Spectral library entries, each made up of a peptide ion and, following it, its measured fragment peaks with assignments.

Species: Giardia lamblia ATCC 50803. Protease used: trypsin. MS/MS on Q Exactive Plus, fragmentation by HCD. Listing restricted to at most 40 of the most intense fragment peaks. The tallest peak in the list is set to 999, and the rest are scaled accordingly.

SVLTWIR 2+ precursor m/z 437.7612
<peaks>
70.0658: 119
72.0814: 195 immonium V
74.0606: 34 immonium T
84.0448: 29
84.0814: 42
86.0969: 999 immonium L/I
87.0558: 52
110.0715: 31
114.0916: 37
120.0810: 108
129.1022: 57
131.0814: 42
133.0433: 27
133.0606: 31
136.0757: 60
147.1127: 48
159.0767: 27
159.0914: 41 immonium W
159.1127: 960 a_2+
167.0926: 72
175.1190: 123 y_1+
187.1076: 301 b_2+
187.1436: 65 LT-CO internal
195.0996: 44
199.1803: 29
215.1389: 54 LT internal
244.1653: 91
265.1045: 31
280.1762: 50
288.2026: 43 y_2+
308.1713: 63
404.1883: 26
474.2818: 107 y_3+
504.2925: 68
517.2789: 37
522.3020: 35
575.3298: 223 y_4+
670.4024: 35 y_5-H2O+
675.3504: 47
688.4135: 394 y_5+
</peaks>
Match confidence: almost certain, 99%

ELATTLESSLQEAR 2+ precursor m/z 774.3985
<peaks>
110.0716: 181
120.0810: 342
129.1024: 377
136.0756: 471
147.1128: 265
157.1334: 207 LA-CO internal
159.0763: 205
173.0922: 198 AT internal
175.1190: 380 y_1+
185.0927: 176
185.1283: 336 LA internal
187.1443: 358
195.0764: 414
197.1283: 287
199.1806: 174
201.0867: 246 EA internal
201.1234: 186 SL internal
215.1391: 999 a_2+
243.1337: 714 b_2+
246.1556: 178 y_2+
287.1352: 230
314.1714: 376 b_3+
375.1990: 213 y_3+
397.2095: 180 b_4-H2O+
440.2526: 173
462.2330: 174
480.2464: 287
498.2578: 178 b_5-H2O+
503.2570: 183 y_4+
703.3771: 283 y_6+
790.4050: 701 y_7+
919.4483: 928 y_8+
930.4908: 239
1032.5338: 678 y_9+
1061.5348: 253
1133.5796: 529 y_10+
1190.5754: 223
1234.6260: 411 y_11+
1261.6165: 209
1305.6628: 291 y_12+
</peaks>
Match confidence: almost certain, 99%

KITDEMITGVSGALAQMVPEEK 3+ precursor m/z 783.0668
<peaks>
173.1284: 264
175.1187: 121
183.1490: 102
185.1282: 96 AL internal
201.1231: 133
215.1384: 88 IT internal
227.1022: 87 PE internal
258.1440: 94 y_2-H2O+
276.1555: 120 y_2+
279.1333: 315
356.1435: 103 PEE internal
421.2102: 219
502.2511: 999 y_4+
573.7433: 218
574.2458: 262
588.3109: 145 b_11++
601.3203: 186 y_5+
623.3191: 107
645.3578: 86
652.3242: 85 b_13++
686.3130: 110
732.3624: 180 y_6+
760.3841: 239
831.4333: 126 b_7+
843.3952: 95 y_7-NH3+
860.4160: 136 y_7+
861.4285: 283
872.4064: 87
931.4526: 205 y_8+
971.4706: 94 b_9-H2O+
989.5036: 157 b_9+
1024.5010: 123
1044.5320: 87 y_9+
1050.4424: 85
1088.5569: 143 b_10+
1111.5226: 157
1146.4841: 366
1147.4845: 433
1260.6019: 82
1303.6539: 185 b_13+
</peaks>
Match confidence: almost certain, 99%